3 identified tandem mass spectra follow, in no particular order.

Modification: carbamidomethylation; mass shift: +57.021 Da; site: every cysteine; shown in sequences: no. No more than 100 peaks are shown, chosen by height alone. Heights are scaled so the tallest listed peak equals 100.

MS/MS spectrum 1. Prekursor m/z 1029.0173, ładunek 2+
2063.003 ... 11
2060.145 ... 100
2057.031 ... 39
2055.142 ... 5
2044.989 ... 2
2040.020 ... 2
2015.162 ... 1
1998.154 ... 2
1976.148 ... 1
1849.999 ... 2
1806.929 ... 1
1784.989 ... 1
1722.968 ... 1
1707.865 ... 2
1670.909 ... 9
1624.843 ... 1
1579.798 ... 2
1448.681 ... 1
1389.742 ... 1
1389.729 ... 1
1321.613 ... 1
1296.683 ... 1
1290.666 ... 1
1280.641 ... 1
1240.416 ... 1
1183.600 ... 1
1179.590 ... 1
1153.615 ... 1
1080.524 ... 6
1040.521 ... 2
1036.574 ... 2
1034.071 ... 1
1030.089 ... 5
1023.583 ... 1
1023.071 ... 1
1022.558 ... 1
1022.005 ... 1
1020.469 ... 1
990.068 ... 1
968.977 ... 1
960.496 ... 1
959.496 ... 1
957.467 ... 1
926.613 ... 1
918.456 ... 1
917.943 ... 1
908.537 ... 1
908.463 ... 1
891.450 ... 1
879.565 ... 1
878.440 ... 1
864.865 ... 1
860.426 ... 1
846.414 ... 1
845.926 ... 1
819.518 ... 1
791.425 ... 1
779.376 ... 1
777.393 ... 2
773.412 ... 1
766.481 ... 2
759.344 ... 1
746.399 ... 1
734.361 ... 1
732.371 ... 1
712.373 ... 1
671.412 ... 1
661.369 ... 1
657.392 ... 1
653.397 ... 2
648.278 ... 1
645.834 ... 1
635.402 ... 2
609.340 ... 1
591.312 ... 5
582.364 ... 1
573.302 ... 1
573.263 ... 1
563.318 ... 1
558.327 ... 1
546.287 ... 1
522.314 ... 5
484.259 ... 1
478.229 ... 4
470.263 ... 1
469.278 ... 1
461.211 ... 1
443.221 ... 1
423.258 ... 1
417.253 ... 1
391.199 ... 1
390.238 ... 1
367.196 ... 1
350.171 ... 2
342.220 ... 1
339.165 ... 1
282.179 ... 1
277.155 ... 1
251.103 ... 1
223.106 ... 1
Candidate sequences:
- SYVQLWTVGNYHWYLK	probable
Chemical formula: C101H137N23O24
Bond coverage: 10 of 15
Assigned peaks:
423.258  y3
609.340  y4
746.399  y5
1080.524  y8
1179.590  y9
1280.641  y10
1579.798  y12
1707.865  y13
1806.929  y14
251.103  b2
350.171  b3
478.229  b4
591.312  b5
777.393  b6
878.440  b7
1448.681  b12
845.926  y13-NH3++
573.302  b5-H2O
860.426  b7-H2O
959.496  b8-H2O
223.106  a2
563.318  a5
2057.031  parent
960.496  b8-H2O isotope

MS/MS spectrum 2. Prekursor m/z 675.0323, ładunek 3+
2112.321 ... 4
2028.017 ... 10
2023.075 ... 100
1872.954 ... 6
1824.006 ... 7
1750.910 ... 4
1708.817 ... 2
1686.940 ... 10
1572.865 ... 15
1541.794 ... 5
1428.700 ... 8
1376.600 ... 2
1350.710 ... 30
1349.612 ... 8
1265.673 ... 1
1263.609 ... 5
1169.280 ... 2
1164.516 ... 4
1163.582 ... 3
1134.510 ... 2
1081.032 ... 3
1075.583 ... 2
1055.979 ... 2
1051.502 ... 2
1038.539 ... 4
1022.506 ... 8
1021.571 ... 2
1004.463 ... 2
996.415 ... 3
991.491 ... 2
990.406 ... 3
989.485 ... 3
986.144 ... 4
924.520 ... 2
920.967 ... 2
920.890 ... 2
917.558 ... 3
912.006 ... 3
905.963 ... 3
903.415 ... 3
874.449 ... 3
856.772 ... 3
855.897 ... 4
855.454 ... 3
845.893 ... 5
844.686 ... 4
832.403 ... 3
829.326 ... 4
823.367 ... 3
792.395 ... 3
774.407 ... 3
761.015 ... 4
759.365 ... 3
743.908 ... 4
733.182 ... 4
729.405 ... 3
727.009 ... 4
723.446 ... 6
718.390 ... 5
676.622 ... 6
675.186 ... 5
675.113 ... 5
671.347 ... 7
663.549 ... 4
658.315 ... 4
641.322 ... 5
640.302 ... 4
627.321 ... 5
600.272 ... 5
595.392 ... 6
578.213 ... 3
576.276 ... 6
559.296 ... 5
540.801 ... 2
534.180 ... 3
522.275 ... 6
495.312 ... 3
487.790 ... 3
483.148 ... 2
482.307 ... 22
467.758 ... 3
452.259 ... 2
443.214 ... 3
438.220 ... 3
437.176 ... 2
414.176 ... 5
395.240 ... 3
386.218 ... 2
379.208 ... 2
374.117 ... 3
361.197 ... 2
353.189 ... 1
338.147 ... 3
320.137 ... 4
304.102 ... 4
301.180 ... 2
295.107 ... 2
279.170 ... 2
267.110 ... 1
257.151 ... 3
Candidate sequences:
- AEHLHSDIFIHQLPLPR	secure
Chemical formula: C93H143N27O24
Bond coverage: 7 of 16
Assigned peaks:
482.307  y4
595.392  y5
723.446  y6
1572.865  y13
912.006  y15++
338.147  b3
1163.582  b10
1428.700  b12
1541.794  b13
320.137  b3-H2O
443.214  b8-H2O++
2023.075  parent

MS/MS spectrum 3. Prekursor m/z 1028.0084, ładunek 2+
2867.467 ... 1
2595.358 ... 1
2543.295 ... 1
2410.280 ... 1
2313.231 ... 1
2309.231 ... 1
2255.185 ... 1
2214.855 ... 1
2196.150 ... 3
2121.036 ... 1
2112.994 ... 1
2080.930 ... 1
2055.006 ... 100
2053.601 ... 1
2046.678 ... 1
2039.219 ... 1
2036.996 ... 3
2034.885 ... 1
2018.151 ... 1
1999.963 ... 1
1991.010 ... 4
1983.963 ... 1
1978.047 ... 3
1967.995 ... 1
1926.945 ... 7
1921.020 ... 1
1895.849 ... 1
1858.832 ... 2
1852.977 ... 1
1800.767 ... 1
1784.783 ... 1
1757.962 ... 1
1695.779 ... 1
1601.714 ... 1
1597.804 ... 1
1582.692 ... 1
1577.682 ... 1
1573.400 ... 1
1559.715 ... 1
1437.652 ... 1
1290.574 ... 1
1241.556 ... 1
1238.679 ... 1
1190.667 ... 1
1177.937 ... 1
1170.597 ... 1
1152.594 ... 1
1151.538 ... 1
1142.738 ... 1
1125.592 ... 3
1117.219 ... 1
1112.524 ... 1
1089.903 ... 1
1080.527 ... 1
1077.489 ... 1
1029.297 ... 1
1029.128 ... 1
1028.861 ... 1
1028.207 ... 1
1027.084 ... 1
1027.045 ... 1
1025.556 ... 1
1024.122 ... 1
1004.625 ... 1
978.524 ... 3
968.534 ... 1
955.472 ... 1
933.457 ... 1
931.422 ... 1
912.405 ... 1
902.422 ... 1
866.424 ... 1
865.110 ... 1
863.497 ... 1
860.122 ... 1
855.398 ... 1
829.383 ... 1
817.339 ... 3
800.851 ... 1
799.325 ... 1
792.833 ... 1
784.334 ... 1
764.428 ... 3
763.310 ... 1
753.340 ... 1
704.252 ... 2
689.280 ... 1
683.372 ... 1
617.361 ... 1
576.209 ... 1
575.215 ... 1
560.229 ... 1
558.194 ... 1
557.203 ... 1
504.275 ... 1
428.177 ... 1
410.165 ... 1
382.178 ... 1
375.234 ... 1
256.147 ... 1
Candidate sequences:
- AGPSDM[Oxidation]ELLFDVFLETVR	secure
Chemical formula: C92H143N21O30S
Bond coverage: 13 of 17
Assigned peaks:
375.234  y3
504.275  y4
617.361  y5
764.428  y6
863.497  y7
978.524  y8
1125.592  y9
1238.679  y10
1926.945  y16
1983.963  y17
428.177  b5
575.215  b6
704.252  b7
817.339  b8
1077.489  b10
955.472  y16-NH3++
410.165  b5-H2O
557.203  b6-H2O
753.340  b8-CH4SO
799.325  b8-H2O
866.424  b9-CH4SO
912.405  b9-H2O
2055.006  parent

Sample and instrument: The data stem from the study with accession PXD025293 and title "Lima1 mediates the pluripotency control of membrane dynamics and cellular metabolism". organism=Mus musculus. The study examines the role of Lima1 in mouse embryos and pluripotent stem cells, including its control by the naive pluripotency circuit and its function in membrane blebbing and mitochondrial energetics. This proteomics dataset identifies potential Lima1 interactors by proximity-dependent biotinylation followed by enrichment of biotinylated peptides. For digestion, trypsin was used. Instrument used: timsTOF Pro. The peak lists were processed by MaxQuant, which moves fragments of known charge to their 1+ m/z.